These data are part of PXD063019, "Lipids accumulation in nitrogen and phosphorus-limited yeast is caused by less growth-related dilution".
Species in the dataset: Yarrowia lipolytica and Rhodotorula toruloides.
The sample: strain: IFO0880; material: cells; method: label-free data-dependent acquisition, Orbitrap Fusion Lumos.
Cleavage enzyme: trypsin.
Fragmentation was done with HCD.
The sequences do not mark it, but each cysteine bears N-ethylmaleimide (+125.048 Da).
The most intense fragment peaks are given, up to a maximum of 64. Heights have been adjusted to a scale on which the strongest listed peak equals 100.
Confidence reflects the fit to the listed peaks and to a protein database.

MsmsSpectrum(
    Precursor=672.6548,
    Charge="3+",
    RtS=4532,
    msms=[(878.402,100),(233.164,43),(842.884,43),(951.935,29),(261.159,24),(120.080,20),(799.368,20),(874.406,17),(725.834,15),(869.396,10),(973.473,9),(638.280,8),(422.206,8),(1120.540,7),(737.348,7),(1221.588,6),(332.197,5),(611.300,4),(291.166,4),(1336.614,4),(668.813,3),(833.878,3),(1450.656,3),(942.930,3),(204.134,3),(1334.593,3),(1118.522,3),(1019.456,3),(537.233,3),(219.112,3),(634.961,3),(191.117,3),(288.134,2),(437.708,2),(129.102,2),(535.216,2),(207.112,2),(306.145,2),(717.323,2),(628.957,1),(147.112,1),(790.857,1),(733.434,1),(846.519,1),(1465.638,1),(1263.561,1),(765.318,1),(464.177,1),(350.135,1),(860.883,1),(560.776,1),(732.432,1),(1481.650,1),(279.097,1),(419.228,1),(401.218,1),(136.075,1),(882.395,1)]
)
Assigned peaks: {"y1": 147.112, "y2": 204.134, "y3": 291.166, "y4": 422.206, "y5": 537.233, "y6": 638.280, "y7": 737.348, "y8": 874.406, "y8^2": 437.708, "y9": 973.473, "y10": 1120.540, "y10^2": 560.776, "y11": 1221.588, "y11^2": 611.300, "y12": 1336.614, "y12^2": 668.813, "y13": 1450.656, "y13^2": 725.834, "y14^2": 799.368, "y15^2": 842.884, "y16^2": 878.402, "y17^2": 951.935, "y17^3": 634.961, "b2": 261.159, "b3": 332.197, "b4": 419.228, "y1-H2O": 129.102, "y13-NH3^2": 717.323, "y14-NH3^2": 790.857, "y15-H2O^2": 833.878, "y16-H2O^2": 869.396, "y17-H2O^2": 942.930, "b4-H2O": 401.218, "a2": 233.164, "int. FA-CO": 191.117, "int. FA": 219.112, "int. FAS-H2O": 288.134, "int. FAS": 306.145, "int. SFND": 464.177, "F immonium": 120.080}
Best match: IFASFNDTFVHVTDMSGK
Assignment confidence: 99%
Modifications: none; Monoisotopic mass: 2014.9459 Da; Mass error: -1.6 ppm; Bonds covered: 17 of 17; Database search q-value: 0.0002; Measured neutral mass: 2014.943 Da; Peptide ends: one end was not made by the enzyme